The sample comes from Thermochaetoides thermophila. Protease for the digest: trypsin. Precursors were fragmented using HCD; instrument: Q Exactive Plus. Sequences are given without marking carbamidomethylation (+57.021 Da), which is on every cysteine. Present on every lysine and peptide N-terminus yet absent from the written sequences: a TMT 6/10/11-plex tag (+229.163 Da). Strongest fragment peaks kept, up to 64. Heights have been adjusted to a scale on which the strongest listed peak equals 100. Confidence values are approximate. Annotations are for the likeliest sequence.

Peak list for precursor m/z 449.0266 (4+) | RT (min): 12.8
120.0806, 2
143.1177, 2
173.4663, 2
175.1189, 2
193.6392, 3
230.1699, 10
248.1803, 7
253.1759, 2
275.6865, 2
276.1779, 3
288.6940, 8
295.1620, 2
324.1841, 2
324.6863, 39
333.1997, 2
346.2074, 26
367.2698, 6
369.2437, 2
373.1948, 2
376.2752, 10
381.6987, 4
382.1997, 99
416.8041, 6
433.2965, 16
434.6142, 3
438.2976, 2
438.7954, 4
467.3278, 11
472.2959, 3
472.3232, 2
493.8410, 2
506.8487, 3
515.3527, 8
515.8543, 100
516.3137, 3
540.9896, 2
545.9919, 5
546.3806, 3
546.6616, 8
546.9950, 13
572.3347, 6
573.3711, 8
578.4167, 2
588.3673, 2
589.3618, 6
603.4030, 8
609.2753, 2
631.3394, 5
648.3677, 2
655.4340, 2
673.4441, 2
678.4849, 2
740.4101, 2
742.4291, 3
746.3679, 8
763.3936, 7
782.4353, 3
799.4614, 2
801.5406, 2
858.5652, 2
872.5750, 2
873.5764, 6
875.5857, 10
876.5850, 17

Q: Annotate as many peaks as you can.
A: 120.0806 imm F; 193.6392 b1^2+; 230.1699 whole tag; 324.6863 b3^2+; 367.2698 y2^2+; 373.1948 b4-H2O^2+; 376.2752 y1; 382.1997 b4^2+; 416.8041 y3^2+; 467.3278 y4^2+; 506.8487 y5-H2O^2+; 515.8543 y5^2+; 516.3137 b2-NH3; 573.3711 y6^2+; 631.3394 b3-NH3; 648.3677 b3; 655.4340 int. PTVK; 746.3679 b4-NH3; 763.3936 b4

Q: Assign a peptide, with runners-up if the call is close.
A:
1) RFDDPTVKK [confident, 99%]

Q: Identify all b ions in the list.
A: b1, b3 and b4.

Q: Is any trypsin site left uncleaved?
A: 2 missed: after R1 and K8.